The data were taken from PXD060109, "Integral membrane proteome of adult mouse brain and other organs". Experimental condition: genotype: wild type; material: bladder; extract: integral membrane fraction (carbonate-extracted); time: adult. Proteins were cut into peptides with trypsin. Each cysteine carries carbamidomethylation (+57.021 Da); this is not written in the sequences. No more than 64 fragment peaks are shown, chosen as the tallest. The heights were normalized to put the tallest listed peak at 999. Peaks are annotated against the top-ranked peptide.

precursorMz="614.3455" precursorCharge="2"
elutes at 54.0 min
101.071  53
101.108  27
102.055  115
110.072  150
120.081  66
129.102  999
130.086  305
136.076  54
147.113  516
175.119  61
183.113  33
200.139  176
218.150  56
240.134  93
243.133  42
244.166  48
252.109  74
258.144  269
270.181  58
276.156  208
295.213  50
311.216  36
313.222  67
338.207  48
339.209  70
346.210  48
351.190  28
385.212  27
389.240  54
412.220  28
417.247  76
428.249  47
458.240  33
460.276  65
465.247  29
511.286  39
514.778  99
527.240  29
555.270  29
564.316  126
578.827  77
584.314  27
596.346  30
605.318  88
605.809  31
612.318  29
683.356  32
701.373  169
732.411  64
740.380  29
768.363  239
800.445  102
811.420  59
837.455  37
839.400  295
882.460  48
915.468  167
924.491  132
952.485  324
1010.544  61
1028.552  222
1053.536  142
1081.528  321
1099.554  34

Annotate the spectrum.
147.113 [y1] | 218.150 [y2] | 346.210 [y4] | 417.247 [y5] | 564.316 [y6] | 701.373 [y7] | 351.190 [y7++] | 800.445 [y8] | 915.468 [y9] | 458.240 [y9++] | 1028.552 [y10] | 514.778 [y10++] | 578.827 [y11++] | 200.139 [b2] | 313.222 [b3] | 428.249 [b4] | 1010.544 [b10] | 129.102 [y1-H2O] | 130.086 [y1-NH3] | 183.113 [b2-NH3] | 295.213 [b3-H2O] | 465.247 [internal LDVH] | 101.108 [immonium K] | 110.072 [immonium H] | 120.081 [immonium F]

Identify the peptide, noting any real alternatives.
  AKLDVHFAGAAK 0.99

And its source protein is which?
Filamin-C (Flnc, Q8VHX6), residues 901 to 912.

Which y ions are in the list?
y1, y2, y4, y5, y6, y7, y8, y9, y10 and y11.

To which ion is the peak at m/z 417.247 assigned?
m/z 417.247: y5, the last 5 residues (AGAAK), charge 1+.

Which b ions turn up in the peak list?
b2, b3, b4 and b10.